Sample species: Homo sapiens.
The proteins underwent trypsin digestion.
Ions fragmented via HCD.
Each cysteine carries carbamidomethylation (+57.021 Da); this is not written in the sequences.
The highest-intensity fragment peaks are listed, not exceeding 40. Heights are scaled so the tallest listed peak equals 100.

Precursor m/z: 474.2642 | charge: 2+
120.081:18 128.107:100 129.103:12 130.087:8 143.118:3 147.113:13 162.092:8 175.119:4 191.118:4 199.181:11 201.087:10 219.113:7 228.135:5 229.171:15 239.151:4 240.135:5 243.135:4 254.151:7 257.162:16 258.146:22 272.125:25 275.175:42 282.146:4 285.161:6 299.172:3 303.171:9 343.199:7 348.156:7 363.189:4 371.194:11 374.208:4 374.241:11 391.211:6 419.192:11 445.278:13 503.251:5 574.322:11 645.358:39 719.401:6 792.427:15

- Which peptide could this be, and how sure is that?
  [Acetyl]-LFAEAVQK
Est. probability: 99%

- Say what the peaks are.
  120.081: imm(F), 128.107: a(1), 129.103: y(1)-H2O, 130.087: y(1)-NH3, 147.113: y(1), 191.118: int. FA-CO, 201.087: int. AE, 219.113: int. FA, 228.135: int. VQ, 257.162: y(2)-H2O, 258.146: y(2)-NH3, 272.125: int. AEA, 275.175: y(2), 285.161: b(2)-H2O, 299.172: int. AVQ, 303.171: b(2), 348.156: int. FAE, 371.194: int. AEAV, 374.208: b(3), 374.241: y(3), 419.192: int. FAEA, 445.278: y(4), 503.251: b(4), 574.322: y(5), 645.358: y(6), 792.427: y(7)

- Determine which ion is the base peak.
  That's a(1) at m/z 128.107, in other words the first residue (L), charge 1+, minus CO.

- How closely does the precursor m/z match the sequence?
  We calculate m/z 474.2635, so the error is +1.5 ppm.